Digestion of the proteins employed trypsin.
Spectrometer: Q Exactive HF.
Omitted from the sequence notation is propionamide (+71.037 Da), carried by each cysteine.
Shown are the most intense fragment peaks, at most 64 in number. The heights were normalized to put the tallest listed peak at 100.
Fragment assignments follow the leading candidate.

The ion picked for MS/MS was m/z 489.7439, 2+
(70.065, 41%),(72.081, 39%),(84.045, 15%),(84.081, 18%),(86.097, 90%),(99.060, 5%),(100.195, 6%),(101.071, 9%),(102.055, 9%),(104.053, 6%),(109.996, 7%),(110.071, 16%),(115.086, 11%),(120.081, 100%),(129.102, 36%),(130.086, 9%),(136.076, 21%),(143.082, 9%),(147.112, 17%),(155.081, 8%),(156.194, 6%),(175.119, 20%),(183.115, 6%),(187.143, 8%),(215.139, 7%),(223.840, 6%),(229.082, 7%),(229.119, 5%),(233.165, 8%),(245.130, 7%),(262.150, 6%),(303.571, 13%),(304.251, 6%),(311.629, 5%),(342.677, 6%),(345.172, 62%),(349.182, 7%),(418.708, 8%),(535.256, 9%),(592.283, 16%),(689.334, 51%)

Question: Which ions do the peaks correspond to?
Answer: y1+ +R = 175.119, y2+ +S = 262.150, y3+ +S = 349.182, y4+ +W = 535.256, y5+ +G = 592.283, y6+ +P = 689.334, y6++ = 345.172, y7++ +F = 418.708, b2+ +AA = 143.082, a2+ = 115.086, internal PG = 155.081, internal FP = 245.130, imm(P) = 70.065, imm(F) = 120.081

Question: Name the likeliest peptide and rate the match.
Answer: AAFPGWSSR
Probability: 99%